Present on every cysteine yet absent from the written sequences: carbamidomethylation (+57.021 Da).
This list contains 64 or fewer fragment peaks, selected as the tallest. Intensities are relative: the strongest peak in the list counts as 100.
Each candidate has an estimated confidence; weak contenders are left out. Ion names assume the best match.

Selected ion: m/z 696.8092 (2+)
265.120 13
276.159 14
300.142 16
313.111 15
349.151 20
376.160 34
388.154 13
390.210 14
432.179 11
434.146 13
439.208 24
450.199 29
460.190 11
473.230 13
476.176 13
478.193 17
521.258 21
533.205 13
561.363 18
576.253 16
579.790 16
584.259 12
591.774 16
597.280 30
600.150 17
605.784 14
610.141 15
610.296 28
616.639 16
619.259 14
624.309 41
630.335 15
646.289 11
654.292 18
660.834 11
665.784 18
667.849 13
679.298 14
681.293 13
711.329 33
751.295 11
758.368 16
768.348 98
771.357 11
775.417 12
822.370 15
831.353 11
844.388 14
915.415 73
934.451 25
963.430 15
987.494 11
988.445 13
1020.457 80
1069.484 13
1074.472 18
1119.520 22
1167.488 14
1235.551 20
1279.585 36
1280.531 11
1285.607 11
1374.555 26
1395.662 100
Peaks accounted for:
y(2) +EK: 276.159
y(5) +GQY: 624.309
y(6) +S: 711.329
y(7) +G: 768.348
y(8) +F: 915.415
y(10) +GF: 1119.520
b(5): 478.193
y(7)-NH3(2+): 376.160
b(4)-H2O: 313.111
b(5)-H2O: 460.190
b(8)-H2O: 751.295
a(5): 450.199
int. GQY: 349.151
Proposed peptide: SADGFFGSGQYEK (prob. 0.99)
Chemical formula: C62H85N15O22
Calculated monoisotopic mass: 1391.5994 Da
Intensity explained: 30%
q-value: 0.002
Protein match: 4-hydroxythreonine-4-phosphate dehydrogenase (SAMN05444388_111148, A0A1M5TIW6)
Position in protein: 248-260
Protein's organism: Flavobacterium johnsoniae
Precursor neutral mass: 1391.604 Da
Order taken from the database: S1-D3, G4-F5, G9-Y11, E12-K13

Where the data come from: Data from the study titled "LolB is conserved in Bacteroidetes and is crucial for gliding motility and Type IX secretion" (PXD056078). The analysed material came from Flavobacterium johnsoniae. For digestion, trypsin was used. Instrument: timsTOF Pro.